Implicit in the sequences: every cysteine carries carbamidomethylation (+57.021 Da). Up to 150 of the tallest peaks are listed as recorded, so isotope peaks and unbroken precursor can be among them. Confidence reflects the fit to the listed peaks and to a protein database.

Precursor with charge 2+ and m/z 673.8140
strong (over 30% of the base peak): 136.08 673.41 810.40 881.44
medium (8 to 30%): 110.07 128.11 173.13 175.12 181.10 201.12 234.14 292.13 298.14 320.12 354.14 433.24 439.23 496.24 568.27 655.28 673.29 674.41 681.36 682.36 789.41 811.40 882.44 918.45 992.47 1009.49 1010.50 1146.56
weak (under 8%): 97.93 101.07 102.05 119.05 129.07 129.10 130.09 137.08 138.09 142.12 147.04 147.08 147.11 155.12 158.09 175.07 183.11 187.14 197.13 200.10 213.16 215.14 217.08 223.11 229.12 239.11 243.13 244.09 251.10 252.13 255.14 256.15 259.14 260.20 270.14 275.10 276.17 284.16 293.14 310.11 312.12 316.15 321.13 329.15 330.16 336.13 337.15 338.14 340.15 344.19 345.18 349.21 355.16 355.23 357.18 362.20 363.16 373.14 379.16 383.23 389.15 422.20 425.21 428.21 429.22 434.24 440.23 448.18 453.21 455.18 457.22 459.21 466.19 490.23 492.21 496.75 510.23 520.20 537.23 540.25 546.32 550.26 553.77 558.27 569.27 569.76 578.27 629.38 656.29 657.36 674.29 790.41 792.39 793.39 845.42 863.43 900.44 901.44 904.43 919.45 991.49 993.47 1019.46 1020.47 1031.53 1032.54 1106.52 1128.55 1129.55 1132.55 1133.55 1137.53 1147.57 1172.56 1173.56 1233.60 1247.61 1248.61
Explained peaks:
101.07,imm. Q
102.05,imm. E
136.08,imm. Y
137.08,imm. Y 13C
147.08,a2
158.09,y1-NH3
175.07,b2
175.12,y1
200.10,int QA
223.11,int SY-CO
243.13,int EL
251.10,int SY
259.14,y2-NH3
276.17,y2
292.13,int YQ
320.12,b3-H2O
321.13,b3-H2O 13C
329.15,int QAE
338.14,b3
379.16,int SYQ
422.20,y3-NH3
439.23,y3
440.23,y3 13C
448.18,b4-H2O
466.19,b4
492.21,int YQAE
496.24,y8-H2O^2+
496.75,y8-H2O^2+ 13C
520.20,b5-NH3
537.23,b5
550.26,y4-H2O
568.27,y4
569.27,y4 13C
578.27,y9-NH3^2+
681.36,y5
682.36,y5 13C
792.39,y6-H2O
793.39,y6-H2O 13C
810.40,y6
811.40,y6 13C
863.43,y7-H2O
881.44,y7
882.44,y7 13C
991.49,y8-H2O
992.47,y8-NH3
993.47,y8-NH3 13C
1009.49,y8
1010.50,y8 13C
1172.56,y9
1173.56,y9 13C
Matches:
1. SSYQAELEYTR (very strong)
Chemical formula: C58H87N15O22
Theoretical neutral mass: 1345.6150 Da
Mass error: -1.2 ppm
Backbone bonds with an ion: 9 of 10
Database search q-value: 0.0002
Precursor neutral mass: 1345.613 Da
Order taken from the database: none
Likely also present: ITIDGNEQLTDK [z=2] - y1 147.11, b2 215.14, y8 904.43, y9 1019.46, y10 1132.55, y11 1233.60

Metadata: The sample is from Segatella baroniae B14. Conditions of this sample: strain: B14; material: cells; medium: M2-B. Proteins were digested with trypsin. MS instrument: Q Exactive HF | fragmentation: HCD.